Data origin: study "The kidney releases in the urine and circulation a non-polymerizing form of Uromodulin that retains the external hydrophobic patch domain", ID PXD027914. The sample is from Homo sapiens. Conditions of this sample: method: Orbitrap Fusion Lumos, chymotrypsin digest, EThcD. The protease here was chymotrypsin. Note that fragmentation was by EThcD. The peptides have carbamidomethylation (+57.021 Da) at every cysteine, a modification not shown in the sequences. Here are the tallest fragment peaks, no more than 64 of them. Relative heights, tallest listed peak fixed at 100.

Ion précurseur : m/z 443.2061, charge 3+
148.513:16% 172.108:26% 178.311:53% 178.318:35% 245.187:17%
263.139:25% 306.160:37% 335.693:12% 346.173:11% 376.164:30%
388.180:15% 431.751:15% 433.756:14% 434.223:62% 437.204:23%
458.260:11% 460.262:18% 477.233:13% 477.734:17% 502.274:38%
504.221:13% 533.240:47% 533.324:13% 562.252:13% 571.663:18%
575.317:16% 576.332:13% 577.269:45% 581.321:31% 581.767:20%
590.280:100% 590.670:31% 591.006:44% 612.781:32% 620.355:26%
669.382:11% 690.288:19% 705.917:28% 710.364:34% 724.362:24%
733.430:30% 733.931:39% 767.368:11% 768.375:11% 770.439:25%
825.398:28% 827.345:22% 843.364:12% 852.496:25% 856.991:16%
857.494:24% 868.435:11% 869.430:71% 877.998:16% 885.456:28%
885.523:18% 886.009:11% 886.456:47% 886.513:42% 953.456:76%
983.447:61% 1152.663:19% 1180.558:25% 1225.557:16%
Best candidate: SSPGRHEGQEPF (confidence 99%)
Modified residues: none
Formula: C56H82N18O20
Calculated monoisotopic mass: 1326.5953 Da
Mass error: +0.9 ppm
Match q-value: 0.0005
Taxon: Homo sapiens
Residues the ladder does not order: S2-G4
Fragment assignments:
m/z 263.139: y2
m/z 346.173: c4
m/z 376.164: z3
m/z 437.204: precursor-H2O+++
m/z 477.233: c9++
m/z 502.274: c5
m/z 504.221: z4
m/z 533.240: b10++
m/z 562.252: z5+H
m/z 581.767: b11++
m/z 590.280: c11++
m/z 612.781: z11++
m/z 690.288: z6
m/z 767.368: c7-H
m/z 768.375: c7
m/z 825.398: c8
m/z 827.345: z7
m/z 843.364: y7
m/z 953.456: c9
m/z 983.447: z8
m/z 1225.557: z11+H